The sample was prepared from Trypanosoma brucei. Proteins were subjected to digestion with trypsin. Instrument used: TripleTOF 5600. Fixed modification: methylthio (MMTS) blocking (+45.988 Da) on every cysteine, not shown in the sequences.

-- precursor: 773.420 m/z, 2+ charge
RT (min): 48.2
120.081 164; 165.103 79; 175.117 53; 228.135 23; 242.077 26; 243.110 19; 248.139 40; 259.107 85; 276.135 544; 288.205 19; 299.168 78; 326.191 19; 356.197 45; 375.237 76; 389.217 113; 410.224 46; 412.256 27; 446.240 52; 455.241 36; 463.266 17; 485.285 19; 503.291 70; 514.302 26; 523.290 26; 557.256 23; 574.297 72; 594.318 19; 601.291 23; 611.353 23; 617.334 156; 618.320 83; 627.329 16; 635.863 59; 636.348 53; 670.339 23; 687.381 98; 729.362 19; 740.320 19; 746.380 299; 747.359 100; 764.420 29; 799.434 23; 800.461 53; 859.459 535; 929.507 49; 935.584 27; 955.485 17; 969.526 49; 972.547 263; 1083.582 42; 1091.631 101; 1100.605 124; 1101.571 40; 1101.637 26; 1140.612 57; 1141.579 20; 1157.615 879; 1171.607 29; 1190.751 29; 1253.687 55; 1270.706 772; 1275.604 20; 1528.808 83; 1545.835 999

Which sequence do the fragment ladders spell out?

With m/z 773.420 and charge 2+, the precursor has a neutral mass of 1544.825 Da.

For the y series, read from the C-terminus and start from water plus a proton (19.018):
y1 175.117: +156.099 = R
y2 288.205: +113.088 = L/I
y3 375.237: +87.032 = S
y4 503.291: +128.054 = Q
y5 617.334: +114.043 = N
y6 746.380: +129.046 = E
y7 859.459: +113.079 = L/I
y8 972.547: +113.088 = L/I
y9 1100.605: +128.058 = Q
y10 1157.615: +57.010 = G
y11 1270.706: +113.091 = L/I
Delta mass, final y ion to intact peptide (MH+): 275.13 = tentatively F + Q, or K + M(+15.99), order unknown

We read the b series from the N-terminus, starting from a proton (1.007):
b2 276.135: +275.128 = tentatively F + Q, or K + M(+15.99), order unknown
b3 389.217: +113.082 = L/I
b4 446.240: +57.023 = G
b5 574.297: +128.057 = Q
b6 687.381: +113.084 = L/I
b7 800.461: +113.080 = L/I
b8 929.507: +129.046 = E
b10 1171.607: +242.100 = tentatively N + Q, order unknown
From the last b ion to the whole peptide (MH+, less water): 356.22 = a stretch that the mass alone does not identify

What the steps support is {275.128}LGQLLENQSLR; they leave the rest open. I and L are not distinguished.

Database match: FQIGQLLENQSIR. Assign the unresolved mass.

FQ weighs 275.127, for the gap of 275.128.
Calculated mass 1544.831 Da; observed 1544.825 Da.

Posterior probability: 99%
Identified fragments:
Imm-F 120.08
y1 175.12
int NQ 243.11
a2 248.14
b2-NH3 259.11
b2 276.14
y2 288.21
int QIG 299.17
y3 375.24
b3 389.22
int IGQL 412.26
b4 446.24
y4-H2O 485.29
y4 503.29
b5 574.30
y5 617.33
y11^2 635.86
b6 687.38
y6-NH3 729.36
y6 746.38
parent-H2O^2 764.42
b7 800.46
y7 859.46
b8 929.51
y8 972.55
y9-NH3 1083.58
y9 1100.61
y10-NH3 1140.61
y10 1157.62
b10 1171.61
y11-NH3 1253.69
y11 1270.71
parent 1545.84